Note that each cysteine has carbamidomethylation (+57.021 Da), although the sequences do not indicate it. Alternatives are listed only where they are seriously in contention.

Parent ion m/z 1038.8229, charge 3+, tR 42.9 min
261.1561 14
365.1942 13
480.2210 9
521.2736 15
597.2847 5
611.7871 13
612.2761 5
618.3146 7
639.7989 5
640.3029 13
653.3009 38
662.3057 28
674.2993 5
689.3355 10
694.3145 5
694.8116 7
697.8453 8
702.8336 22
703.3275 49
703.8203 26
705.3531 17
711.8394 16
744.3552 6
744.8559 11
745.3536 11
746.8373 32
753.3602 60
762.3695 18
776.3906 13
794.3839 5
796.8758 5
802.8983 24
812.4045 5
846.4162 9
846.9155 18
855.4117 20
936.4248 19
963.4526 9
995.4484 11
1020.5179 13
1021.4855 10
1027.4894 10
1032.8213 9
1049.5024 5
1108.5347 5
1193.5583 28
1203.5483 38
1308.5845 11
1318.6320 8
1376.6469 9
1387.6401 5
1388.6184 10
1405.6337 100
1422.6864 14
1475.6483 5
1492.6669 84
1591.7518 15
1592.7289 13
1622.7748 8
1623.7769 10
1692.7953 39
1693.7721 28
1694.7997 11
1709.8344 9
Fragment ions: 261.16 y2, 618.31 y6, 705.35 y7, 776.39 y8, 936.42 y9, 1049.50 y10, 1193.56 y12, 597.28 y12++, 1308.58 y13, 1405.63 y14, 703.33 y14++, 1492.67 y15, 746.84 y15++, 1591.75 y16, 1692.80 y17, 365.19 b3, 480.22 b4, 674.30 b6, 995.45 b9, 1108.53 b10, 611.79 b11++, 662.31 b12++, 1422.69 b13, 711.84 b13++, 762.37 b14++, 1622.77 b15, 1709.83 b16, 855.41 b16++, 1387.64 y14-H2O, 1388.62 y14-NH3, 694.31 y14-H2O++, 694.81 y14-NH3++, 1475.65 y15-NH3, 653.30 b12-H2O++, 702.83 b13-H2O++, 753.36 b14-H2O++, 802.90 b15-H2O++, 846.42 b16-H2O++, 846.92 b16-NH3++, 1032.82 prec-H2O+++, 1623.78 b15 M+1
Assignment: INHN[Deamidated]GHTGYLNTVTVSPDGSLCASGGKDNK - 0.98
Modifications: deamidation on N4
Molecular formula: C129H204N40O48S
Calculated monoisotopic mass: 3113.4472 Da
Precursor mass error: -0.1 ppm
Matched intensity: 75%
Bonds covered: 19 of 29
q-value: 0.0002
From protein: Small ribosomal subunit protein RACK1 (100117752, A0A7M7QRJ8)
Neutral mass: 3113.447 Da

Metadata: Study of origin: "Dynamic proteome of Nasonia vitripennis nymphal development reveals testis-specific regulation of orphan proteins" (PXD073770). Taxon: Nasonia vitripennis. Proteolytic enzyme: trypsin. The instrument was Q Exactive HF.